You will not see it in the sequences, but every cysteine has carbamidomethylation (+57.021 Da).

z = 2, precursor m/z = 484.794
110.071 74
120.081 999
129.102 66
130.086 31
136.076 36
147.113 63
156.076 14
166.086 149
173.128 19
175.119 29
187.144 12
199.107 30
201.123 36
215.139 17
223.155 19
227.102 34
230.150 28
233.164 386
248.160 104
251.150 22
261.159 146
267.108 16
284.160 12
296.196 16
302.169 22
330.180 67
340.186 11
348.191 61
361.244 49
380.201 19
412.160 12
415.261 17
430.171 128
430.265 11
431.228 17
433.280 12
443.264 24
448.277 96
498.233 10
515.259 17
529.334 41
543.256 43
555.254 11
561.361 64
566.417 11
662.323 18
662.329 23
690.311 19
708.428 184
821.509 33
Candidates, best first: {"FLFLSLTK": "99%"}
Formula: C49H77N9O11; Theoretical neutral mass: 967.5743 Da; Cleavages seen: 7 of 7; Precursor neutral mass: 967.573 Da
Peak identities: 147.113 is y1; 248.160 is y2; 361.244 is y3; 448.277 is y4; 561.361 is y5; 708.428 is y6; 821.509 is y7; 261.159 is b2; 129.102 is y1-H2O; 130.086 is y1-NH3; 230.150 is y2-H2O; 430.265 is y4-H2O; 233.164 is a2; 173.128 is int. LS-CO; 187.144 is int. LT-CO; 201.123 is int. LS; 215.139 is int. LT; 284.160 is int. SLT-H2O; 302.169 is int. SLT; 330.180 is int. FLS-H2O; 348.191 is int. FLS; 120.081 is imm(F)

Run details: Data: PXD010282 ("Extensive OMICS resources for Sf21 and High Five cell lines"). Organisms in this study: Spodoptera frugiperda and Trichoplusia ni. Recorded for this sample: strain: Sf21; material: cells; extract: tryptic peptides, high pH reversed-phase prefractionated; method: MaxQuant Andromeda peak list, HCD FTMS. Protease for the digest: trypsin. Multiply charged fragments may be listed at their singly charged m/z, since the data were charge-deconvoluted.